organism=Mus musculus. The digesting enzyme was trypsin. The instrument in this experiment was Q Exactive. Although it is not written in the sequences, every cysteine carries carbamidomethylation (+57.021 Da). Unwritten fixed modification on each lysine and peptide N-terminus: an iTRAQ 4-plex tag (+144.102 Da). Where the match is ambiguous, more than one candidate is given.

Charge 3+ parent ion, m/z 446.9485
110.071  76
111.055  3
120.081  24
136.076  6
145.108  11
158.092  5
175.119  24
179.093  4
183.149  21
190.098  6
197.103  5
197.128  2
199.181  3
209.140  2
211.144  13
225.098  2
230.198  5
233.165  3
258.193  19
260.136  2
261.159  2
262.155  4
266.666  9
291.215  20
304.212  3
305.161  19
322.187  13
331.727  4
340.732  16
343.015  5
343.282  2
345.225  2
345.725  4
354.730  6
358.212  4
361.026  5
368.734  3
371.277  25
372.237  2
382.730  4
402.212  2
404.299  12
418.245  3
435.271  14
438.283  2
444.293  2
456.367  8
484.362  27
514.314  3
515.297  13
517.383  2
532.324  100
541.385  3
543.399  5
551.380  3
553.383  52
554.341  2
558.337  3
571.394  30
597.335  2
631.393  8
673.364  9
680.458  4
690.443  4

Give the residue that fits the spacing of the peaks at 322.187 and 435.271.
It works out to 113.084, which fits leucine or isoleucine (L/I) (residue mass 113.084).

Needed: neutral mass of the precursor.
Neutral mass: 1337.824 Da; formula: (m/z − 1.00728) × 3.

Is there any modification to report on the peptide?
None to report.

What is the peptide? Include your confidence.
LLLSHVPIFR
ID confidence: 99%

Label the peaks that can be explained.
* 110.071 = imm(H)
* 120.081 = imm(F)
* 145.108 = whole tag
* 158.092 = y1-NH3
* 175.119 = y1
* 183.149 = PI-CO internal
* 197.103 = SH-CO internal
* 197.128 = VP internal
* 211.144 = PI internal
* 225.098 = SH internal
* 230.198 = a1
* 233.165 = IF-CO internal
* 258.193 = b1
* 261.159 = IF internal
* 266.666 = y4++
* 305.161 = y2-NH3
* 322.187 = y2
* 343.282 = a2
* 345.725 = b5-H2O++
* 354.730 = b5++
* 358.212 = PIF internal
* 371.277 = b2
* 418.245 = y3-NH3
* 435.271 = y3
* 456.367 = a3
* 484.362 = b3
* 514.314 = y4-H2O
* 515.297 = y4-NH3
* 532.324 = y4
* 543.399 = a4
* 553.383 = b4-H2O
* 571.394 = b4
* 631.393 = y5
* 690.443 = b5-H2O